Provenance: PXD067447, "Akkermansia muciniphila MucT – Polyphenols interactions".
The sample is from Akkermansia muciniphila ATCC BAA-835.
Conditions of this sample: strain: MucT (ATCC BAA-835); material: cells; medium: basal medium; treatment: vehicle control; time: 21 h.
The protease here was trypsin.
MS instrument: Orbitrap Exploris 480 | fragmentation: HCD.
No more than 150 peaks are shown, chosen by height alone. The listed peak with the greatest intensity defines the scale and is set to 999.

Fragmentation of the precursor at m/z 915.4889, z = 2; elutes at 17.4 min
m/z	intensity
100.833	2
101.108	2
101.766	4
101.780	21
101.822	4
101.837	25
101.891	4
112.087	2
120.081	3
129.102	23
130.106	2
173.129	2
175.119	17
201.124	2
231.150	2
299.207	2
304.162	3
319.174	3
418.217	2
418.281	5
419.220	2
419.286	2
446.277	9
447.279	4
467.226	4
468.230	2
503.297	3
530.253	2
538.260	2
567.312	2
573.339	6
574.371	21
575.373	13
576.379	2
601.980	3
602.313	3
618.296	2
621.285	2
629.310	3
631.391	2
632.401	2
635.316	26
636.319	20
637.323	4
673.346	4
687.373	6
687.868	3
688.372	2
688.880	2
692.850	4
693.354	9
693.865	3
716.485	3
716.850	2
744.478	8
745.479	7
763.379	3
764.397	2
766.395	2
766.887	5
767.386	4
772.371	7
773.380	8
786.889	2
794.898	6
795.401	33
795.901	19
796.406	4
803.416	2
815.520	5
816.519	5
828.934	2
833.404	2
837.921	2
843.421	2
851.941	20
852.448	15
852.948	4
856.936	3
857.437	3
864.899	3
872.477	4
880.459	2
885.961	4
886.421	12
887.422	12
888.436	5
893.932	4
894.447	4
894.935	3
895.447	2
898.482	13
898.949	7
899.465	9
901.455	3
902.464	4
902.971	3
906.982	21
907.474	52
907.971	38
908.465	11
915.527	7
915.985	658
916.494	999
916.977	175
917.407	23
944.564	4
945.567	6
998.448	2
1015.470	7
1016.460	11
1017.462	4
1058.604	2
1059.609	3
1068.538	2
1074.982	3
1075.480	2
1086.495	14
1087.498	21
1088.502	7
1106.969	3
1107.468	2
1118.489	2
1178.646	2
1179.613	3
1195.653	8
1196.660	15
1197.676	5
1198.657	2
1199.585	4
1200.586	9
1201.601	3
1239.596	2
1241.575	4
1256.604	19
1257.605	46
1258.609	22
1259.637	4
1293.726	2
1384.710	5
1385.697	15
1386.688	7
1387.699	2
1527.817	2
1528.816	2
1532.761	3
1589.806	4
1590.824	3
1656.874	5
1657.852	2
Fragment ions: 175.119 is y_1 +R, 304.162 is y_2 +E, 467.226 is y_3 +Y, 538.260 is y_4 +A, 635.316 is y_5 +P, 772.371 is y_6 +H, 886.421 is y_7 +N, 1015.470 is y_8 +E, 1086.495 is y_9 +A, 1199.585 is y_10 +L, 1256.604 is y_11 +G, 1384.710 is y_12 +K, 692.850 is y_12(2+), 766.395 is y_13(2+) +F, 794.898 is y_14(2+) +G, 299.207 is b_3 +KLG, 446.277 is b_4 +F, 574.371 is b_5 +K, 631.391 is b_6 +G, 744.478 is b_7 +L, 815.520 is b_8 +A, 944.564 is b_9 +E, 1058.604 is b_10 +N, 1195.653 is b_11 +H, 618.296 is y_5-NH3, 998.448 is y_8-NH3, 1239.596 is y_11-NH3, 1178.646 is b_11-NH3, 101.108 is a_1, 418.281 is a_4, 716.485 is a_7, 906.982 is p-NH3(2+), 112.087 is immonium R-NH3, 120.081 is immonium F, 419.286 is a_4 isotope, 447.279 is b_4 isotope, 468.230 is y_3 isotope, 575.373 is b_5 isotope, 576.379 is b_5 2nd isotope, 636.319 is y_5 isotope, 637.323 is y_5 2nd isotope, 745.479 is b_7 isotope, 816.519 is b_8 isotope, 887.422 is y_7 isotope
Possible sequences:
  KLGFKGLAENHPAYER 0.99
Molecular formula: C83H128N24O23
Calculated mass: 1828.9584 Da
Precursor mass error: +2.6 ppm
Intensity explained: 11%
Backbone bonds with an ion: 14 of 15
Protein: Transcriptional regulator, MarR family with acetyltransferase activity (Amuc_0834, B2UQD2)
Protein positions: 292-307
Residues whose order the peaks leave open: K1-L2